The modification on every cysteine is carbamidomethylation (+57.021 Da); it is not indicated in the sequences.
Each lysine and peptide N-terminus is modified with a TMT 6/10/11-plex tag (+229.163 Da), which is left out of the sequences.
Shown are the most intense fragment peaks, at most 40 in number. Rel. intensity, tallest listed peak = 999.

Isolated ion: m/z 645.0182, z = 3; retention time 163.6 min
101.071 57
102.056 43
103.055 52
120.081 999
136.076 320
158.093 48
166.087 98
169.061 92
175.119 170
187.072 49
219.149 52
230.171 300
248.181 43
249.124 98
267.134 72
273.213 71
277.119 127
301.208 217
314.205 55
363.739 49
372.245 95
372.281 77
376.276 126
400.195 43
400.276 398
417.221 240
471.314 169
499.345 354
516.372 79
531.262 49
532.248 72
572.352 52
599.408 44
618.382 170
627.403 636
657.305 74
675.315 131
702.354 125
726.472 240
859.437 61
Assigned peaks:
immonium F 120.08
b4 627.40
b2 400.28
b3 499.35
cleaved tag 230.17
b5 726.47
y3 417.22
b1 301.21
y1 175.12
FE internal 277.12
y6 702.35
FE-CO internal 249.12
EG-H2O internal 169.06
a2 372.28
y4 532.25
a1 273.21
immonium Q 101.07
EG internal 187.07
y1-NH3 158.09
a4 599.41
y3-NH3 400.20
immonium E 102.06
Candidate sequences:
1. AVVQVFEGTAGIDNQR | 0.99
Molecular formula: C81[13C]4H138N23[15N]O27
Mass error: +3.1 ppm
Cleavages seen: 9 of 15
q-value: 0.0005
Species: Emiliania huxleyi
Measured neutral mass: 1932.033 Da
Residues whose order the peaks leave open: F6-A10, G11-I12, N14-Q15

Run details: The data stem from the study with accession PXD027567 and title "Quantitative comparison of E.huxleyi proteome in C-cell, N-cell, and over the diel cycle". Biological source: Emiliania huxleyi. The digestion used trypsin. MS/MS on Q Exactive HF, fragmentation by HCD.